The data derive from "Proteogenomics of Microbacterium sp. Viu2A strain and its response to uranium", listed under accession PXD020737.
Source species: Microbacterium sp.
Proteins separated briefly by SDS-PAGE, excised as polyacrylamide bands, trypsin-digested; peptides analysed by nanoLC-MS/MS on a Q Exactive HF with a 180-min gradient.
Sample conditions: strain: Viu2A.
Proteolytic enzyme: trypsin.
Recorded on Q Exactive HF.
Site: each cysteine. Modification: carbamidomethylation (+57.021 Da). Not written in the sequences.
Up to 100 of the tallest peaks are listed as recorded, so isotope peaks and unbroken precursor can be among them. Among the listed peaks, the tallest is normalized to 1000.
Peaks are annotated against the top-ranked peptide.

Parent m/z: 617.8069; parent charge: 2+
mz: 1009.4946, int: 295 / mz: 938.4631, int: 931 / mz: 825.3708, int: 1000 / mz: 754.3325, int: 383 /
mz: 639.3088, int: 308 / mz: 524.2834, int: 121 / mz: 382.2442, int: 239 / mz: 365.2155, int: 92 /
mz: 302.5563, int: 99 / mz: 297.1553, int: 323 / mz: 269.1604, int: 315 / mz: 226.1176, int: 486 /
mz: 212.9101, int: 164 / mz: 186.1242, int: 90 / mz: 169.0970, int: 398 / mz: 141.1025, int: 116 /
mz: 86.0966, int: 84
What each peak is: 86.0966 [L/I immonium], 141.1025 [internal-PA-CO], 169.0970 [internal-PA], 226.1176 [b3], 269.1604 [a4], 297.1553 [b4], 524.2834 [y4], 639.3088 [y5], 754.3325 [y6], 825.3708 [y7], 938.4631 [y8], 1009.4946 [y9]
Best match: AGPALADDFTTR (0.99)
Theoretical neutral mass: 1233.5990 Da
Mass error: +0.2 ppm
Bonds covered: 6 of 11
Observed mass: 1233.599 Da
Order taken from the database: A1-P3, F9-R12